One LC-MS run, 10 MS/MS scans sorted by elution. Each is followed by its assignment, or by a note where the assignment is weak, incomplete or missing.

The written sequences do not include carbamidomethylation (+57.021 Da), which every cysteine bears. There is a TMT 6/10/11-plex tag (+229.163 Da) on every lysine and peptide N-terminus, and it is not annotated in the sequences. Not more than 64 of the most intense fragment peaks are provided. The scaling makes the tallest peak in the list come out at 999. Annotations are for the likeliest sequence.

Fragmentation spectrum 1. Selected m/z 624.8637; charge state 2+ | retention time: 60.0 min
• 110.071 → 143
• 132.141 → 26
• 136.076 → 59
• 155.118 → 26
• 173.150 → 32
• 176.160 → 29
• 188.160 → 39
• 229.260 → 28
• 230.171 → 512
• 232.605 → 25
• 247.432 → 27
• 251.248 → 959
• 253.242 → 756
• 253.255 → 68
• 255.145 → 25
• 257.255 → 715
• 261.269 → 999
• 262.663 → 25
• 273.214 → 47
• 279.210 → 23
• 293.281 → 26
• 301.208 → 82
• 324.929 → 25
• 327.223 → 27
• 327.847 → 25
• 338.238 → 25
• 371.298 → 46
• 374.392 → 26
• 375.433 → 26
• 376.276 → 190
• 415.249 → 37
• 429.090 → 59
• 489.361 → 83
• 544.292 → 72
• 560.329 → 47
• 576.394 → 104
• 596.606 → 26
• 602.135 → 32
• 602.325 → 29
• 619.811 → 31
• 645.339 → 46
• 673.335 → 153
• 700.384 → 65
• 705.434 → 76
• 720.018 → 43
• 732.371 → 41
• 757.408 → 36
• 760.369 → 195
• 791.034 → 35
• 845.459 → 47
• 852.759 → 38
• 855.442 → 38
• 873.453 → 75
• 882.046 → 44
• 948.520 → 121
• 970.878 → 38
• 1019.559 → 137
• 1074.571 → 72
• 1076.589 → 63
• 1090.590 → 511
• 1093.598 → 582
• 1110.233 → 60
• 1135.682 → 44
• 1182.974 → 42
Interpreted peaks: no ion series assigned
Plausible peptides: no reliable match

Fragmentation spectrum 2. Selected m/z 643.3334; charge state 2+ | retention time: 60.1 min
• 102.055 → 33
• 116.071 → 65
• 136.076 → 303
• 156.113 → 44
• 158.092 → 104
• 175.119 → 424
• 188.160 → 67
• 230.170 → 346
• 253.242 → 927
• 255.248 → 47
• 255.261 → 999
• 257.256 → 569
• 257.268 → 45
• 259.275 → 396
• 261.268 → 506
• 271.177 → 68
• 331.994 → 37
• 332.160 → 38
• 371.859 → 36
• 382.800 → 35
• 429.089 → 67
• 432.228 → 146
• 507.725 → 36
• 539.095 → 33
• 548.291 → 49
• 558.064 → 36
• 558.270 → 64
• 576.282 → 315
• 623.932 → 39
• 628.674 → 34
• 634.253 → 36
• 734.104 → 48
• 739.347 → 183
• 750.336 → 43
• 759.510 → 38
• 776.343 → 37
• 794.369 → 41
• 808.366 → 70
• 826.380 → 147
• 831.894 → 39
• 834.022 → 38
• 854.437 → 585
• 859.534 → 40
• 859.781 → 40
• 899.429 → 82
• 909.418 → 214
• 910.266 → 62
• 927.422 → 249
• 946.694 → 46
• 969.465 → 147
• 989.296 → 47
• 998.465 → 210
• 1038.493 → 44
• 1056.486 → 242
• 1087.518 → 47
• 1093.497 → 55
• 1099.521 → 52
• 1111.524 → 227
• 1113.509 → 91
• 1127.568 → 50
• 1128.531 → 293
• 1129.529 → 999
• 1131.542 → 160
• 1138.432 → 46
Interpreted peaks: 175.119 = y1, 854.437 = y8, 969.465 = y9, 432.228 = b2, 576.282 = b4, 739.347 = b5, 826.380 = b6, 927.422 = b7, 998.465 = b8, 158.092 = y1-NH3, 271.177 = y2-NH3, 558.270 = b4-H2O, 808.366 = b6-H2O, 909.418 = b7-H2O, 548.291 = a4, 899.429 = a7, 136.076 = Y immonium, 230.170 = whole tag
Plausible peptides:
1. SDGSYSTAIR | very strong

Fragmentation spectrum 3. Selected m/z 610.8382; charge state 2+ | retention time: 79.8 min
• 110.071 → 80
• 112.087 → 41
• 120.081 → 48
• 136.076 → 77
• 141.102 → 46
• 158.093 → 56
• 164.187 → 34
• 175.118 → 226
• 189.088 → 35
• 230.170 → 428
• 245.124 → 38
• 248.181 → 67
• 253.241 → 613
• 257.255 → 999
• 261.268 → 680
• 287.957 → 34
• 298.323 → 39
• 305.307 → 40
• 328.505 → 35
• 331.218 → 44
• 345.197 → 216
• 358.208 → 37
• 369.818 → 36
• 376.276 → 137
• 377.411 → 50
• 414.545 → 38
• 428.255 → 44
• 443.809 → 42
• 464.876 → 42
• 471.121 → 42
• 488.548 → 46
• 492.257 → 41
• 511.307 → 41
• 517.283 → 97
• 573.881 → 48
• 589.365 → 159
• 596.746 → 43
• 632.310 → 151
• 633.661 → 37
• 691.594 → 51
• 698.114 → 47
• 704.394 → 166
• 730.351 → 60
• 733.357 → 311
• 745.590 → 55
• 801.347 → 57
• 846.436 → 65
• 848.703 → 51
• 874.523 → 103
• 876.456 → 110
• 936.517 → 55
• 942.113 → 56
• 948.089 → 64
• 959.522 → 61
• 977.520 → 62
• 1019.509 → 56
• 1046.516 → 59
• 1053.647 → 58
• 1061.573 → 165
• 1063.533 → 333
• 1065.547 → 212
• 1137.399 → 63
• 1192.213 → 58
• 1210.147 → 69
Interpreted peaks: 175.118 = y1, 589.365 = y5, 704.394 = y6, 331.218 = b1, 517.283 = b3, 632.310 = b4, 733.357 = b5, 846.436 = b6, 959.522 = b7, 158.093 = y1-NH3, 245.124 = y2-NH3, 358.208 = y3-NH3, 112.087 = R-NH3 immonium, 230.170 = whole tag
Plausible peptides:
1. TADDTILSR | very strong

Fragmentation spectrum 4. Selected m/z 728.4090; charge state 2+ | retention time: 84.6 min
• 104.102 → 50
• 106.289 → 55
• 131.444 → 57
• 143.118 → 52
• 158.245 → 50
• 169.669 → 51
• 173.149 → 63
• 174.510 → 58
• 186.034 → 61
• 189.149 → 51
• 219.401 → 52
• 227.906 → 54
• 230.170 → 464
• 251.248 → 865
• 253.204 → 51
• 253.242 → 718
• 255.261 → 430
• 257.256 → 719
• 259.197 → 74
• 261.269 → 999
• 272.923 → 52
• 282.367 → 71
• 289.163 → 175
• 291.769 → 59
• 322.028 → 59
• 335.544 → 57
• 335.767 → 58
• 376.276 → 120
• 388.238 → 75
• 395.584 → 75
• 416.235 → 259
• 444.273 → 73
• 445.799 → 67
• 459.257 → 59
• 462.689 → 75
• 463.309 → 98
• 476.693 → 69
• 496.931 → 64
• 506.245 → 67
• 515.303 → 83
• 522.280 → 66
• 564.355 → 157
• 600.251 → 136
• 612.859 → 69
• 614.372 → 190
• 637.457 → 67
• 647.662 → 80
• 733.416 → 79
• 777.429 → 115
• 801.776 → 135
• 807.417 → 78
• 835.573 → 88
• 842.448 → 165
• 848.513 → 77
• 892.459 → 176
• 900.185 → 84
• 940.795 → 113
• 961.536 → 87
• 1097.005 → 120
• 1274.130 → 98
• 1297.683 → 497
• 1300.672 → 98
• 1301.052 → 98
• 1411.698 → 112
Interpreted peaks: 376.276 = y1, 463.309 = y2, 564.355 = y3, 842.448 = y5, 416.235 = b2, 515.303 = b3, 614.372 = b4, 777.429 = b5, 892.459 = b6, 259.197 = a1, 388.238 = a2, 230.170 = whole tag
Plausible peptides:
1. GEVVYDTSK | very strong

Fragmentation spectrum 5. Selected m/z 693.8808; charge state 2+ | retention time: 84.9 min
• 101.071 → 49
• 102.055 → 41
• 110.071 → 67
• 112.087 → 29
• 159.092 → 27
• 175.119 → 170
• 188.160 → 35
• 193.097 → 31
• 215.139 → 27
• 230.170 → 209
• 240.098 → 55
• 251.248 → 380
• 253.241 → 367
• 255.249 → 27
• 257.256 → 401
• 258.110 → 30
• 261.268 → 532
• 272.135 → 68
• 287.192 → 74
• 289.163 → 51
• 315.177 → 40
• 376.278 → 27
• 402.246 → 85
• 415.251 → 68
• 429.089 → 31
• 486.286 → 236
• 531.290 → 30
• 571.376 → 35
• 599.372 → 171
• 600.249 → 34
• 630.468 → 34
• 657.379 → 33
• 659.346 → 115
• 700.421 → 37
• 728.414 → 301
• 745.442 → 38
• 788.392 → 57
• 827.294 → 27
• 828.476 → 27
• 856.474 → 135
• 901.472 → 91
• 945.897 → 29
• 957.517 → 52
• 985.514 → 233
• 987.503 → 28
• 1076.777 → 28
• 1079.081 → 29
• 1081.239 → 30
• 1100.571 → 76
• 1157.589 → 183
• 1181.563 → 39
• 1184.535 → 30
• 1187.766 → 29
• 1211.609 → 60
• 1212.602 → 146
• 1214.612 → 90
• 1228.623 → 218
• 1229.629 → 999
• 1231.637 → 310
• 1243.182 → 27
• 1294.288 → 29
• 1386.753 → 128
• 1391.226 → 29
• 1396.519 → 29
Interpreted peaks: 175.119 = y1, 289.163 = y2, 402.246 = y3, 531.290 = y4, 659.346 = y5, 788.392 = y6, 901.472 = y7, 1100.571 = y9, 287.192 = b1, 415.251 = b2, 486.286 = b3, 599.372 = b4, 728.414 = b5, 856.474 = b6, 985.514 = b7, 272.135 = y2-NH3, 571.376 = a4, 700.421 = a5, 828.476 = a6, 957.517 = a7, 1386.753 = parent, 101.071 = Q immonium, 102.055 = E immonium, 112.087 = R-NH3 immonium, 230.170 = whole tag
Plausible peptides:
1. GQALEQELNR | very strong

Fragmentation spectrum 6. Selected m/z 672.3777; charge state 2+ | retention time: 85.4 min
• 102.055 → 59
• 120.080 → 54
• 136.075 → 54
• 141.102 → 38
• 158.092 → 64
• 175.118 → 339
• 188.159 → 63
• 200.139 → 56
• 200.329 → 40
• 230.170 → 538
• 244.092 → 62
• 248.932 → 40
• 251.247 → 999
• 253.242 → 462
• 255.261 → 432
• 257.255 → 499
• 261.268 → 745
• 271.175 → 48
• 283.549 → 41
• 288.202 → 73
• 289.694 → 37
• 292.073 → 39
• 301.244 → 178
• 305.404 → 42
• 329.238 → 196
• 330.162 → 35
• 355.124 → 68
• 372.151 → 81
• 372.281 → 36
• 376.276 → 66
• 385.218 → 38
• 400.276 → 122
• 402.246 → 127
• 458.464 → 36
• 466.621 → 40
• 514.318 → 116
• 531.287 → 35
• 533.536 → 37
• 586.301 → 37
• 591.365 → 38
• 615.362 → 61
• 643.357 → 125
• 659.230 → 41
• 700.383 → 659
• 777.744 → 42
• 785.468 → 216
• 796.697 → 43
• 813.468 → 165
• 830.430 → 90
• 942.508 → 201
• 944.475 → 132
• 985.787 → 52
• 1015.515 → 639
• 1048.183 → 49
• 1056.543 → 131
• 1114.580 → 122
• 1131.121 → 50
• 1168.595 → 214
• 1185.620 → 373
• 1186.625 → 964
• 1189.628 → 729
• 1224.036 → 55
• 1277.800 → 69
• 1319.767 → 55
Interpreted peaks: 175.118 = y1, 288.202 = y2, 402.246 = y3, 531.287 = y4, 830.430 = y7, 944.475 = y8, 1015.515 = y9, 329.238 = b1, 400.276 = b2, 514.318 = b3, 643.357 = b4, 700.383 = b5, 813.468 = b6, 942.508 = b7, 1056.543 = b8, 158.092 = y1-NH3, 271.175 = y2-NH3, 385.218 = y3-NH3, 301.244 = a1, 372.281 = a2, 615.362 = a4, 785.468 = a6, 372.151 = internal-ANEG, 102.055 = E immonium, 230.170 = whole tag
Plausible peptides:
1. VANEGIENIR | very strong

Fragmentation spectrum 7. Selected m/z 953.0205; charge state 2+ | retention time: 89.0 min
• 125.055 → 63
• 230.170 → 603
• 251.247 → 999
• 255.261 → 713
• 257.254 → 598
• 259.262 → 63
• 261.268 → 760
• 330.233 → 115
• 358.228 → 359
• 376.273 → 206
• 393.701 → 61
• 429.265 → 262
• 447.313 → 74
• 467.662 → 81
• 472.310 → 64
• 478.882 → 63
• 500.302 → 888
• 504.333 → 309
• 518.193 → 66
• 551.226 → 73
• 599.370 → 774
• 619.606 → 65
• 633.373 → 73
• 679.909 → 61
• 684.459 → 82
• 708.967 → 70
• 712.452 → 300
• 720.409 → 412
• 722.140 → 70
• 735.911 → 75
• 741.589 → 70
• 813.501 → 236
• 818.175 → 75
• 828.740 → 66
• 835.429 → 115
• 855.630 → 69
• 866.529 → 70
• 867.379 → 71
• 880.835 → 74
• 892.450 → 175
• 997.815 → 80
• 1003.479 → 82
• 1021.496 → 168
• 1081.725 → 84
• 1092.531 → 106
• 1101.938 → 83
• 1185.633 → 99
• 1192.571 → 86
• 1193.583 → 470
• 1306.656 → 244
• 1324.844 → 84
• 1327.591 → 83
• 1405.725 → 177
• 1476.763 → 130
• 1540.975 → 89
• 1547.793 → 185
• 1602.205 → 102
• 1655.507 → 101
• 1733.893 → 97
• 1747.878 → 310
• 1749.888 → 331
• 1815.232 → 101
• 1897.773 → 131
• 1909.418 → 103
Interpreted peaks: 376.273 = y1, 447.313 = y2, 504.333 = y3, 633.373 = y4, 720.409 = y5, 835.429 = y6, 892.450 = y7, 1021.496 = y8, 1092.531 = y9, 1193.583 = y10, 1306.656 = y11, 1405.725 = y12, 1476.763 = y13, 1547.793 = y14, 358.228 = b1, 429.265 = b2, 500.302 = b3, 599.370 = b4, 712.452 = b5, 813.501 = b6, 1185.633 = b10, 1003.479 = y8-H2O, 866.529 = b7-H2O, 330.233 = a1, 472.310 = a3, 684.459 = a5, 230.170 = whole tag
Plausible peptides:
1. QAAVITAEGDSEGAK | very strong

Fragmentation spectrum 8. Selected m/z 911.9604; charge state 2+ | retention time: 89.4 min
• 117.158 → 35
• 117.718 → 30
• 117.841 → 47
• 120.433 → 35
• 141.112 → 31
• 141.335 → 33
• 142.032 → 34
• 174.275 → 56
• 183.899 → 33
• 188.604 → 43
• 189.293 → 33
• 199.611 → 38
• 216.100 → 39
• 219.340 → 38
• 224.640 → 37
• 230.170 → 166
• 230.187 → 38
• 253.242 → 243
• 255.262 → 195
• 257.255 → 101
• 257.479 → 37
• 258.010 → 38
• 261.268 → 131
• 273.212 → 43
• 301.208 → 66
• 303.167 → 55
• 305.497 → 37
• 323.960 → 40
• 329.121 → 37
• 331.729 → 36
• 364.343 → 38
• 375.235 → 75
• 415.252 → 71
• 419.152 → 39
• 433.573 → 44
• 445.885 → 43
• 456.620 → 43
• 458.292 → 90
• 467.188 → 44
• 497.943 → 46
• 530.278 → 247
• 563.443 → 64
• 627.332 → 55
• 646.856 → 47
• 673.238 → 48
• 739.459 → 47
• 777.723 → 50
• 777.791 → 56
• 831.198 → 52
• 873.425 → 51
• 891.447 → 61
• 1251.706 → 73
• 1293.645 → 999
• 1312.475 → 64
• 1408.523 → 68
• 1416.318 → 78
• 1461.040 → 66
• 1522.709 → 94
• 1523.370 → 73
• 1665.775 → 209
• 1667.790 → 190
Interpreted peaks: 375.235 = y3, 1293.645 = y11, 1522.709 = y13, 301.208 = b1, 415.252 = b2, 530.278 = b3, 627.332 = b4, 891.447 = b6, 873.425 = b6-H2O, 273.212 = a1, 230.170 = whole tag
Plausible peptides:
1. ANDPYTVNTNESLR | strong

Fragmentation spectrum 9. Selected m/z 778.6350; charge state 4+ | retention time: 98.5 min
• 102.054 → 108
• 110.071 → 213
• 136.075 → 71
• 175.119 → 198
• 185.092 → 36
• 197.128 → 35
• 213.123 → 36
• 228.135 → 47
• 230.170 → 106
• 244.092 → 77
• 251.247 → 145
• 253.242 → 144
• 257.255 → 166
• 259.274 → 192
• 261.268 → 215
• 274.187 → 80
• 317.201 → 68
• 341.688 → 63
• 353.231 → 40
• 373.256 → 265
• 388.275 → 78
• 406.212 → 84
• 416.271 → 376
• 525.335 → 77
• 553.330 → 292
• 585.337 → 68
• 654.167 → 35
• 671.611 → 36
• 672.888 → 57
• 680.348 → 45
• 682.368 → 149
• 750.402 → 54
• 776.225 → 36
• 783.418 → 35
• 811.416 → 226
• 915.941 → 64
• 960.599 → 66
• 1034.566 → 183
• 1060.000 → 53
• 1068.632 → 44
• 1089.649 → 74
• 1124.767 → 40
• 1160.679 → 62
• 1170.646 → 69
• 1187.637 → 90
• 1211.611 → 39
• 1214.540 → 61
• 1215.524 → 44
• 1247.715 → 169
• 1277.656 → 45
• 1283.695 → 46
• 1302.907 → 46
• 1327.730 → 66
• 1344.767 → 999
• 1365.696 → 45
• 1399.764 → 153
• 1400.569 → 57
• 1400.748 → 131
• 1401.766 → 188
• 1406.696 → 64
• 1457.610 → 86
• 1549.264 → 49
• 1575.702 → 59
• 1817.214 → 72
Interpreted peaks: 175.119 = y1, 274.187 = y2, 373.256 = y3, 585.337 = y5, 317.201 = b1, 416.271 = b2, 553.330 = b3, 682.368 = b4, 341.688 = b4^2, 811.416 = b5, 406.212 = b5^2, 1034.566 = y9-NH3, 1277.656 = y11-NH3, 1406.696 = y12-NH3, 388.275 = a2, 525.335 = a3, 783.418 = a5, 244.092 = internal-EGG, 353.231 = internal-PVR, 102.054 = E immonium, 110.071 = H immonium, 136.075 = Y immonium, 230.170 = whole tag
Plausible peptides:
1. SVHEEIASAEGGEYENEPVRNPDVVR | strong

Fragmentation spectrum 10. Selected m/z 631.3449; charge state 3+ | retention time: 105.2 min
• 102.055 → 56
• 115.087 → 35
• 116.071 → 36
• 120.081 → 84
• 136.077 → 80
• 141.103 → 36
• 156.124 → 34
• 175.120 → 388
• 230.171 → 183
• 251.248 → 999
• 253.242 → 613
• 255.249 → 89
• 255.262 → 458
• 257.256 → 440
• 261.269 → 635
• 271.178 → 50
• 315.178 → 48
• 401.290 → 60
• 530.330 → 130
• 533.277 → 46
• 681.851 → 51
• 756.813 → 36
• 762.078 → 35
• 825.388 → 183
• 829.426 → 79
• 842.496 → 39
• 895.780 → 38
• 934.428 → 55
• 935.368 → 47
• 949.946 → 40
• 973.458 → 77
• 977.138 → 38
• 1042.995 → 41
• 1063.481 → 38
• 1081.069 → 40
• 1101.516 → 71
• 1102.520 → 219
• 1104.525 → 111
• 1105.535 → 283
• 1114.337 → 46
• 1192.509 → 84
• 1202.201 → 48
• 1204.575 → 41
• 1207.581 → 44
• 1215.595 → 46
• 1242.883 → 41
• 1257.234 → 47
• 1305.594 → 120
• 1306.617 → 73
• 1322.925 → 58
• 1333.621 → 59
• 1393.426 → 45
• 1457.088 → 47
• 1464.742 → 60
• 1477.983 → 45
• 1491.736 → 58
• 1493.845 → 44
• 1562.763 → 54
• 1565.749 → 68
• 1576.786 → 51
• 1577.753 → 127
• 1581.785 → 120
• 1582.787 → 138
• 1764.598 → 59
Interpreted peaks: 175.120 = y1, 401.290 = y3, 530.330 = y4, 934.428 = y7, 1063.481 = y8, 1192.509 = y9, 1305.594 = y10, 681.851 = b7^2, 1491.736 = b8, 271.178 = y2-NH3, 102.055 = E immonium, 230.171 = whole tag
Plausible peptides:
1. KLEECEDEILR | strong

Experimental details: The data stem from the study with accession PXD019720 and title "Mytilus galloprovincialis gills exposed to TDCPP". Organism of origin: Mytilus galloprovincialis. Conditions of this sample: run type: fraction series; material: gills; mixed conditions: control, solvent control (acetone) and TDCPP 10 µg/L at 7 and 28 days; extract: high pH reversed-phase peptide fraction; fraction: fraction 2. The protease used was trypsin. What were the spectra measured on? LTQ Orbitrap Elite.